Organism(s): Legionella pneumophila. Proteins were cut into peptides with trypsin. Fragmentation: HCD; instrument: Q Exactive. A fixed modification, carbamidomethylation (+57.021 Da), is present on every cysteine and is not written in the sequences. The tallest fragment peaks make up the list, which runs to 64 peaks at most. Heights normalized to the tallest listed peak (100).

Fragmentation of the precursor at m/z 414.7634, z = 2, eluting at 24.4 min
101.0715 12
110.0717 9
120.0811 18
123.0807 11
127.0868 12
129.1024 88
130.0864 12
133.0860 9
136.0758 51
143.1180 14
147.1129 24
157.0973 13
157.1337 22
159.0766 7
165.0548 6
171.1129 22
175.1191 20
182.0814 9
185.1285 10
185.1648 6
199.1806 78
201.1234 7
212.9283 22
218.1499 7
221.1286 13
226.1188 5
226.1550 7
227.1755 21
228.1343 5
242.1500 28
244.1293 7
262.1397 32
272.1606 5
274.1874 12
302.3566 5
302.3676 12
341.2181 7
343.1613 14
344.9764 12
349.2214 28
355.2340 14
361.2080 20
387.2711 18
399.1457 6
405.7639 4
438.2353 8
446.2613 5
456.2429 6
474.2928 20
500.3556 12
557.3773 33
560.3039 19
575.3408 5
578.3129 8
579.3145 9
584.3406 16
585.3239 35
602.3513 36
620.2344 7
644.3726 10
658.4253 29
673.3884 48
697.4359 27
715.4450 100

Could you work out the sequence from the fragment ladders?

The precursor is at m/z 414.7634, its charge is 2+, and its neutral mass is 827.512 Da.

y ions, from the C-terminus, starting at water plus a proton (19.018):
y1 147.1129: +128.0951 = K
y2 262.1397: +115.0268 = D
y3 361.2080: +99.0683 = V
y4 474.2928: +113.0848 = L/I
y5 602.3513: +128.0585 = Q
Gap from the last y ion to MH+: 226.17 = possibly L/I + L/I

b series from the N-terminal end, starting value H+ (1.007):
b2 227.1755: +226.1682 = possibly L/I + L/I
b3 355.2340: +128.0585 = Q

Result: <gap 226.1682>QLVDK, incomplete where a mass is shown. L = Leu or Ile.

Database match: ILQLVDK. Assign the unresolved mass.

Gap 226.1682 -> IL (226.168)
The whole peptide comes to 827.512 Da, against 827.512 measured.

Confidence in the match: 99%
Peaks accounted for: immonium Q 101.0715 | y1-H2O 129.1024 | y1-NH3 130.0864 | y1 147.1129 | a2 199.1806 | b2 227.1755 | y2-H2O 244.1293 | y2 262.1397 | internal QLV 341.2181 | b3 355.2340 | y3 361.2080 | internal QLVD 456.2429 | y4 474.2928 | y5-H2O 584.3406 | y5-NH3 585.3239 | y5 602.3513
Probable second peptide in the scan: IGTGLIVR, 2+, precursor 414.77. Ions: b2 171.1129 | y1 175.1191 | b3 272.1606 | y2 274.1874 | y3 387.2711 | y4 500.3556 | y5 557.3773 | y6 658.4253 | y7 715.4450